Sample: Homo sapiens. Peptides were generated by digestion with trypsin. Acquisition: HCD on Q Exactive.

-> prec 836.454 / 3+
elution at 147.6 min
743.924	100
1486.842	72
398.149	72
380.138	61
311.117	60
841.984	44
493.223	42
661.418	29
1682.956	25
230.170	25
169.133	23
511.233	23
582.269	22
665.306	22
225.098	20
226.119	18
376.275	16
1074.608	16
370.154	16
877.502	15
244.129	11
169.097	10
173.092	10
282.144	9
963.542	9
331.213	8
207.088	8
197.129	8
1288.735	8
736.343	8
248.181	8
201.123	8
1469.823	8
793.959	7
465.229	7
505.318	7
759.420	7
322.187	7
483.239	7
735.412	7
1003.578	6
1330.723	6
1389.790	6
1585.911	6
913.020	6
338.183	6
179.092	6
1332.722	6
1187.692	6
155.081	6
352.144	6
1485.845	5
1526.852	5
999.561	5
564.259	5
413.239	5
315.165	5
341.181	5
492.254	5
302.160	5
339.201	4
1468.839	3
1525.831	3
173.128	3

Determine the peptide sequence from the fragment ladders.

The 3+ precursor ion, m/z 836.454, has neutral mass 2506.340 Da.

y ladder, starting at 19.018 for water plus a proton, read from the C-terminus:
y1 376.275: +357.257 = K(+229.16)
y2 505.318: +129.043 = E
y3 661.418: +156.100 = R
y? 1003.578: +342.160 = an unresolved gap
y? 1074.608: +71.030 = A
y? 1187.692: +113.084 = L/I
y? 1288.735: +101.043 = T
y? 1389.790: +101.055 = T
y? 1486.842: +97.052 = P
y? 1585.911: +99.069 = V
y? 1682.956: +97.045 = P
From the final y ion to the whole peptide (MH+): 824.39 = an unresolved gap

b ladder from the N-terminus, baseline proton = 1.007:
b2 311.117: +310.110 = tentatively M(+15.99) + Y, order unknown
b3 398.149: +87.032 = S
b4 511.233: +113.084 = L/I
b5 582.269: +71.036 = A

Given the precursor mass, the b ion at 582.269 and the y ion at 1682.956 break bonds that are 243.13 apart: tentatively R + S, order unknown

These steps get as far as <gap 310.110>SLA<gap 243.13>PVPTTLA<gap 342.160>REK[+229.1629], leaving the gaps open. Mass does not tell L from I, so L stands for either.

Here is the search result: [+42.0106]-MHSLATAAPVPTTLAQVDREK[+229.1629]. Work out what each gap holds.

[+42.0106]-MH accounts for the 310.110 gap (calc. 310.110).
TAA accounts for the 243.13 gap (calc. 243.122).
QVD accounts for the 342.160 gap (calc. 342.154).
Its calculated mass is 2506.342 Da, and the precursor gives 2506.340.

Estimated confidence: 0.99
Peak annotations:
- y(1), 376.28
- y(2), 505.32
- y(3), 661.42
- y(3)++, 331.21
- y(6), 1003.58
- y(7), 1074.61
- y(8), 1187.69
- y(9), 1288.74
- y(10), 1389.79
- y(11), 1486.84
- y(11)++, 743.92
- y(12), 1585.91
- y(13), 1682.96
- y(13)++, 841.98
- y(14)++, 877.50
- y(15)++, 913.02
- y(16)++, 963.54
- b(2), 311.12
- b(3), 398.15
- b(4), 511.23
- b(5), 582.27
- y(4)-NH3, 759.42
- y(11)-H2O, 1468.84
- y(11)-NH3, 1469.82
- y(11)-NH3++, 735.41
- b(3)-H2O, 380.14
- b(4)-H2O, 493.22
- b(5)-H2O, 564.26
- b(6)-H2O, 665.31
- b(7)-H2O, 736.34
- a(3), 370.15
- a(4), 483.24
- int AT-H2O, 155.08
- int AP, 169.10
- int PV-CO, 169.13
- int AT, 173.09
- int SL-CO, 173.13
- int PV, 197.13
- int SL, 201.12
- int HS-H2O, 207.09
- int HS, 225.10
- int ATA-H2O, 226.12
- int ATA, 244.13
- int ATAA, 315.17
- int HSL, 338.18
- int AAPV, 339.20
- int TAAP, 341.18
- int PTTL, 413.24
- tag ion, 230.17